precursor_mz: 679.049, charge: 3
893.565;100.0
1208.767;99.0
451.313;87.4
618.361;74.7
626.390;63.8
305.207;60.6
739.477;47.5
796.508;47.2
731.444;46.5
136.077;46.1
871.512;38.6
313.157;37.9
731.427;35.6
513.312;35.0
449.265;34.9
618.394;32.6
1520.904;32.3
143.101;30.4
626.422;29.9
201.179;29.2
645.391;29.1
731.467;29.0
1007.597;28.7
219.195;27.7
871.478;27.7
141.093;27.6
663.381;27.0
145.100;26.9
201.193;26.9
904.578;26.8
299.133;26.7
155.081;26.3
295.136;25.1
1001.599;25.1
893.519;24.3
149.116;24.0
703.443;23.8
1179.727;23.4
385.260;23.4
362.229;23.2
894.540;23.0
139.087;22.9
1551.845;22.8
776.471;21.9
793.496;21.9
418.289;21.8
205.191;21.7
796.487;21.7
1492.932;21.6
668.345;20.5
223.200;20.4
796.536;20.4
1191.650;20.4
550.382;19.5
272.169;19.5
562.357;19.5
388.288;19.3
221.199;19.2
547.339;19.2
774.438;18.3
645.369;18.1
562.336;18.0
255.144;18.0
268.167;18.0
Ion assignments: immonium Y at 136.08, b1 at 418.29, y1 at 451.31, b2 at 547.34, b3 at 618.36, y3 at 645.39, b4 at 731.47, y4 at 774.44, y5 at 871.48, b7 at 1001.60
Best hit: (+304.21)-IEAIVGNYPEGHK(+304.21) (confidence 99%)
Molecular formula: C78[13C]14H147N23[15N]2O26; Monoisotopic mass: 2034.1359 Da; Matched intensity: 19%; Organism: Felis catus; Observed mass: 2034.125 Da

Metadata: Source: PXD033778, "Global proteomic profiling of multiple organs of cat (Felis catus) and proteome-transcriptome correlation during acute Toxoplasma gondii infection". The biological source of the sample is Felis catus. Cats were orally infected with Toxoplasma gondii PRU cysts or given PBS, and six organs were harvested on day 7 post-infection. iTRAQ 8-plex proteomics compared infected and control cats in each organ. Experimental condition: time: 7 days post-infection. Peptides were generated by digestion with trypsin. The instrument used was TripleTOF 5600.